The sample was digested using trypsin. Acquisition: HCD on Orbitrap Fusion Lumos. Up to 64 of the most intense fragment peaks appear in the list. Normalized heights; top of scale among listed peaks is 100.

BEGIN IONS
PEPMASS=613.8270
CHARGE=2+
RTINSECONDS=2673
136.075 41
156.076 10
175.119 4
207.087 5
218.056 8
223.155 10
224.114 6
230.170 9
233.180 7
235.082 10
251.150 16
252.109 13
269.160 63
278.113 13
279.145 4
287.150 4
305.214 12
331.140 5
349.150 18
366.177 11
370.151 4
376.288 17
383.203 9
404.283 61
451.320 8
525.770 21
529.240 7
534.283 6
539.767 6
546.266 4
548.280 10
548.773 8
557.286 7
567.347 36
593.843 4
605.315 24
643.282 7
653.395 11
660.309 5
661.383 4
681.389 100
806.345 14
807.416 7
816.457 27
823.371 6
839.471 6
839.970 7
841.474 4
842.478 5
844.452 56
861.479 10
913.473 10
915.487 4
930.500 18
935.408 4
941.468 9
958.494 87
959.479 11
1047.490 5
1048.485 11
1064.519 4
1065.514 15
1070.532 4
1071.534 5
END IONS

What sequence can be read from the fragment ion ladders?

The 2+ precursor at m/z 613.8270 corresponds to a neutral mass of 1225.639 Da.

y ions in order from the C-terminus, measured from water plus a proton (19.018):
y2 269.160: +250.142 = a mass that would fit H + L/I
y3 383.203: +114.043 = N
y4 546.266: +163.063 = Y
y5 660.309: +114.043 = N
y6 823.371: +163.062 = Y
Going from the last y ion to the whole peptide (MH+): 403.28 = V with the terminal +304.21

With a proton (1.007) as the starting point, the b ladder from the N-terminus reads:
b1 404.283: +403.276 = V with the terminal +304.21
b2 567.347: +163.064 = Y
b3 681.389: +114.042 = N
b4 844.452: +163.063 = Y
b5 958.494: +114.042 = N
Going from the last b ion to the whole peptide (MH+ minus water): 250.14 = a mass that would fit H + L/I

Sequence with mass gaps: (+304.21)-VYNYN[250.142 Da].

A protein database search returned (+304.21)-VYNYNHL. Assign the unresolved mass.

Gap 250.142 -> HL (250.143)
Calculated mass 1225.642 Da; observed 1225.639 Da.

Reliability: very high
Peak annotations: {"y2": 269.16, "y3": 383.20, "y4": 546.27, "y5": 660.31, "y6": 823.37, "b1": 404.28, "b2": 567.35, "b3": 681.39, "b4": 844.45, "b5": 958.49, "b6^2": 548.28, "y2-H2O": 251.15, "y3-NH3": 366.18, "y4-NH3": 529.24, "y5-NH3": 643.28, "y6-NH3": 806.35, "b5-NH3": 941.47, "b6-NH3^2": 539.77, "a1": 376.29, "a3": 653.40, "a4": 816.46, "a5": 930.50, "parent-NH3^2": 605.32, "int(NH-CO)": 224.11, "int(NH)": 252.11, "int(YN)": 278.11, "Y immonium": 136.08, "intact tag": 305.21}